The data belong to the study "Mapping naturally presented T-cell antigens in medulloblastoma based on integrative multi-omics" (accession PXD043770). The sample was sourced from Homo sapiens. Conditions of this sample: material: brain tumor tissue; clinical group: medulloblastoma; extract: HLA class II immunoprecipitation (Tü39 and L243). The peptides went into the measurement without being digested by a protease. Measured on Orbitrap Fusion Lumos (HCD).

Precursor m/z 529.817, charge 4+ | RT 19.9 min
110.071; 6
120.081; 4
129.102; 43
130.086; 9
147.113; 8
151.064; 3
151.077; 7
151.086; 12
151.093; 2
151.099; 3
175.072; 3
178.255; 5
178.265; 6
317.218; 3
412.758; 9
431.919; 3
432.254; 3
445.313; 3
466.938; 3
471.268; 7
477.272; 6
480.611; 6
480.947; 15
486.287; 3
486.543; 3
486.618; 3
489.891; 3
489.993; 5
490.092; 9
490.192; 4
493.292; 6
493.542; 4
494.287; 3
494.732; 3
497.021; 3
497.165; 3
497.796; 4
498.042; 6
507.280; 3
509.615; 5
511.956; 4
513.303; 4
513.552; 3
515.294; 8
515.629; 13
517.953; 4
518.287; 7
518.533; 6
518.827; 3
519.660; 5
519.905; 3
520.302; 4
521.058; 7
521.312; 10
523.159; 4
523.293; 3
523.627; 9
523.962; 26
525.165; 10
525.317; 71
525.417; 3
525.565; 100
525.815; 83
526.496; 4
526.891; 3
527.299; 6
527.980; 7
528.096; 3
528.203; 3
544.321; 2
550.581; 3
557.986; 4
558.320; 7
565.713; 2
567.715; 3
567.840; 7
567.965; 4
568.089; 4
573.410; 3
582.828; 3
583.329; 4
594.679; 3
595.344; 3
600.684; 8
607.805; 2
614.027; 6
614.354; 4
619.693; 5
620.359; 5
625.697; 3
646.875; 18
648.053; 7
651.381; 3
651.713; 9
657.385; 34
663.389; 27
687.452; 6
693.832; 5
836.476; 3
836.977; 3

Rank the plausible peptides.
1. FLRNMRFAKKHNKKGLK (prob. 0.99)

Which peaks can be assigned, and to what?
y1+ 147.113, y3+ 317.218, y4+ 445.313, y5+ 573.410, y6+ 687.452, y7++ 412.758, b9++ 582.828, b10++ 646.875, b11+++ 477.272, b13++ 836.476, b13+++ 557.986, b14+++ 600.684, b15+++ 619.693, b16+++ 657.385, y1-H2O+ 129.102, y1-NH3+ 130.086, prec-H2O++++ 525.317, prec-NH3++++ 525.565, H immonium 110.071, F immonium 120.081, prec-NH3++++ isotope 525.815, b13+++ isotope 558.320, b9++ isotope 583.329, b13++ isotope 836.977

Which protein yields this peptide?
Large ribosomal subunit protein eL29 (RPL29, P47914), residues 39 to 55.